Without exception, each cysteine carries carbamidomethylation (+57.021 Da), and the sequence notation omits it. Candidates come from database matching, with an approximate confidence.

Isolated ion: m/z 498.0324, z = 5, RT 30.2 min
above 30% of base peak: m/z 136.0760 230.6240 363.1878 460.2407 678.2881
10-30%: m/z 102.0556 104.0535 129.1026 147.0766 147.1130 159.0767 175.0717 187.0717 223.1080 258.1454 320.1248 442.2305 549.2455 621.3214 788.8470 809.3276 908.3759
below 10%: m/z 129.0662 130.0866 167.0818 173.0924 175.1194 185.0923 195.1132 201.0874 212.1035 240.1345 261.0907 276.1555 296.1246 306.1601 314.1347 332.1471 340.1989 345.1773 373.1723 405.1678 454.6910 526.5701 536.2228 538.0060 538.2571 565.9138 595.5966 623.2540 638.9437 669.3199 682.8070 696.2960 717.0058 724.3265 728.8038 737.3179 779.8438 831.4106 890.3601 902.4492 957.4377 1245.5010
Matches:
1. SSYPDHKEGEDPNKAEELPSEK [0.99]
Modified residues: none | Theoretical neutral mass: 2485.1245 Da | Share of listed intensity explained: 68%
Fragment ions: 147.1130 -> y1, 276.1555 -> y2, 363.1878 -> y3, 460.2407 -> y4, 230.6240 -> y4++, 831.4106 -> y7, 902.4492 -> y8, 621.3214 -> y11++, 717.0058 -> y19+++, 175.0717 -> b2, 1245.5010 -> b11, 623.2540 -> b11++, 728.8038 -> b13++, 595.5966 -> b16+++, 129.1026 -> y1-H2O, 130.0866 -> y1-NH3, 258.1454 -> y2-H2O, 345.1773 -> y3-H2O, 173.0924 -> y3-H2O++, 442.2305 -> y4-H2O, 320.1248 -> b3-H2O, 147.0766 -> a2, 159.0767 -> EG-CO internal, 167.0818 -> PS-H2O internal, 185.0923 -> PS internal, 187.0717 -> EG internal, 201.0874 -> AE internal, 212.1035 -> PN internal, 296.1246 -> PSE-H2O internal, 314.1347 -> PSE internal, 340.1989 -> PNK internal, 669.3199 -> PNKAEE internal, 102.0556 -> imm(E), 136.0760 -> imm(Y)

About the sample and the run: Sample from Homo sapiens. The sample: material: bladder tissue; method: LC-MS/MS, Q Exactive HF. Peptides were generated by digestion with trypsin. Fragmentation used: HCD.